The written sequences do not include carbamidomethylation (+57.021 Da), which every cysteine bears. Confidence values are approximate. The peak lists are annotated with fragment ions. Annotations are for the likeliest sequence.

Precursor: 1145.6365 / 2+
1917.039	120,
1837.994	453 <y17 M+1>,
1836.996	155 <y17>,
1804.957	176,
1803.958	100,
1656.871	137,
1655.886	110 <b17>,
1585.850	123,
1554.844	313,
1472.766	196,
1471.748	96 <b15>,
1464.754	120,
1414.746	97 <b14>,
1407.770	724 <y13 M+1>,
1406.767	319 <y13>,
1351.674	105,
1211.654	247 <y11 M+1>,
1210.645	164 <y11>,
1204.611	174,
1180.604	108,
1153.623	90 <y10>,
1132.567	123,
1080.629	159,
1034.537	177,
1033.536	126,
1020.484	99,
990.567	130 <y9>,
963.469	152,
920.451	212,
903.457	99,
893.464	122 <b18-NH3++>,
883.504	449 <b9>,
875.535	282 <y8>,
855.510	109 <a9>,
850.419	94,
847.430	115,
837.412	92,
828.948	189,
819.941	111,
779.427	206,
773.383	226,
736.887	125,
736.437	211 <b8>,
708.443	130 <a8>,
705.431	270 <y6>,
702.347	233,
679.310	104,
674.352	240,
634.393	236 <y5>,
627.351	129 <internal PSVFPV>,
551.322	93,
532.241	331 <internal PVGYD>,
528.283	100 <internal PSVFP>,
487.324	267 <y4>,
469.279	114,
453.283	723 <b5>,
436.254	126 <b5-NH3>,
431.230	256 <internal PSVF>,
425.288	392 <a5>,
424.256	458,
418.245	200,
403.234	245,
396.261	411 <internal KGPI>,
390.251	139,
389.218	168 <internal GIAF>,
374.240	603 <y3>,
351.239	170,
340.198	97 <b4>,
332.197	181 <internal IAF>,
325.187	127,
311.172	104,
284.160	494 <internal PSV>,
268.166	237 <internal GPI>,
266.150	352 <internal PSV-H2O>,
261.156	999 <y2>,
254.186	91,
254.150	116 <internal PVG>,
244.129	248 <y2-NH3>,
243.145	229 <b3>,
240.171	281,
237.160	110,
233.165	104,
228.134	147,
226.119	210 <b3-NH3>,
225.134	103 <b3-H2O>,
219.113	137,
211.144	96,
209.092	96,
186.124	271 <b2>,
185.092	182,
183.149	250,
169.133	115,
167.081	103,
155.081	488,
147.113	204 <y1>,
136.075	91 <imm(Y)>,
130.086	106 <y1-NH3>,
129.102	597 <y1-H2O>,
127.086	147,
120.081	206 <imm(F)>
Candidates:
#1 GKGPIPSVFPVGYDGIAFIINK with an M+1 precursor, 0.90
Mods: none
Explained intensity: 60%
Backbone bonds with an ion: 17 of 21

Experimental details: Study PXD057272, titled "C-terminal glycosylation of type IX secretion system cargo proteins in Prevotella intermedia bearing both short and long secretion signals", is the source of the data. The sample material stems from Prevotella intermedia ATCC 25611 = DSM 20706. The sample: strain: ATCC 25611; medium: brain-heart infusion and tryptic soy broth with hemin, vitamin K and cysteine; time: 24 h growth. Protein digestion was performed with trypsin. The instrument used was Orbitrap Fusion Lumos.